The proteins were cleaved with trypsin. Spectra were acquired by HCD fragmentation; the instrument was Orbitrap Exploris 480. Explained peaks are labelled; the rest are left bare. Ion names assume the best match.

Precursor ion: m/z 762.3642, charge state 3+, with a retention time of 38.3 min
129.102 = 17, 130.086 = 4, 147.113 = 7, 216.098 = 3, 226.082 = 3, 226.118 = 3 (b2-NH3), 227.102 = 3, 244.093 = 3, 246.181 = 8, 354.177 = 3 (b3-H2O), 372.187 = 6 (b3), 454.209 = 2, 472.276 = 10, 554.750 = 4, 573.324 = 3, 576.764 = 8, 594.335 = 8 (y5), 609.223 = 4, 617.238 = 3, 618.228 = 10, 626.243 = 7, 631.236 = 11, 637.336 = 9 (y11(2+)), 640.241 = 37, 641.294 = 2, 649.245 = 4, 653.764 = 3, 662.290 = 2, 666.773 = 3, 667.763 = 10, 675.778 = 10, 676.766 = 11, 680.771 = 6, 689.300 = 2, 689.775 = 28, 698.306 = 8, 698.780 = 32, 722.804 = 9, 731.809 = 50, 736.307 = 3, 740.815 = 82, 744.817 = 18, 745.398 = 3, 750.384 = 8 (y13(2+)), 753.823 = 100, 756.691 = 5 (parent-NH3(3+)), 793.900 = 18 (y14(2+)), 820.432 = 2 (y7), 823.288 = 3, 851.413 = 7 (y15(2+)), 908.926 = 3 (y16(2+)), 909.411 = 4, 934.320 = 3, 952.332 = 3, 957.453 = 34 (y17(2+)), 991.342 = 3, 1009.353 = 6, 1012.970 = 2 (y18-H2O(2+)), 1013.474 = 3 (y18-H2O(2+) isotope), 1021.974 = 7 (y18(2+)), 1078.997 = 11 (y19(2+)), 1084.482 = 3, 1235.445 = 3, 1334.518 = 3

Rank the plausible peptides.
KNEPDDSPEPAERPEPPQPR (prob. 99%)

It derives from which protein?
Protein disulfide-isomerase TMX3 (TMX3, A0AAF6DLF6), residues 421 to 440.

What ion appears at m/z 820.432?
m/z: 820.432 | Ion: y7 | Description: the last 7 residues (PEPPQPR), charge 1+